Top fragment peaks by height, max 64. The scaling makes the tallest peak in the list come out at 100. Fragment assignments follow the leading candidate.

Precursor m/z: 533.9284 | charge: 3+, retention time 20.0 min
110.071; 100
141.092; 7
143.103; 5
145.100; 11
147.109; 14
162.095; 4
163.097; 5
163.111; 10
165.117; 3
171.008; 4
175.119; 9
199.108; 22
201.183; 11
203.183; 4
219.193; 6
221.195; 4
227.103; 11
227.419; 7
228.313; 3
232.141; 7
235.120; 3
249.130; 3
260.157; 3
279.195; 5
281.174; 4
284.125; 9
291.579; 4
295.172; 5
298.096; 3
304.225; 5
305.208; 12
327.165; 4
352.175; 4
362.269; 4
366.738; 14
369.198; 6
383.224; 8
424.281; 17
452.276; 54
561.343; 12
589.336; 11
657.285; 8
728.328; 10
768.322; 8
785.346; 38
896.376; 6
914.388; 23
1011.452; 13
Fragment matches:
y1: 175.119
y2: 232.141
y3: 369.198
y6: 657.285
y7: 728.328
y8: 785.346
y9: 914.388
y10: 1011.452
b1: 452.276
b2: 589.336
b2(2+): 295.172
y3-NH3: 352.175
y8-NH3: 768.322
y9-H2O: 896.376
a1: 424.281
a2: 561.343
int(PE-CO): 199.108
int(PE): 227.103
int(HP): 235.120
int(PEG): 284.125
int(C[+57.0215]H): 298.096
immonium H: 110.071
Best candidate: [+304.2054]-FHPEGAGAC[+57.0215]HGR, probability 99%
Modified residues: an iTRAQ 8-plex tag on the N-terminus and carbamidomethylation on C9
Elemental formula: C61[13C]7H102N23[15N]O19S
Theoretical neutral mass: 1598.7679 Da
Bonds covered: 9 of 11
Order taken from the database: G7-C9

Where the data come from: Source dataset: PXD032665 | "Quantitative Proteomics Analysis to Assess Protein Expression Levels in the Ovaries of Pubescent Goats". organism=Capra hircus. The sample: strain: Anhui white goat; material: ovary; itraq mix: prepubertal and pubertal ovaries. Digestion of the proteins employed trypsin. Acquisition instrument: Q Exactive HF.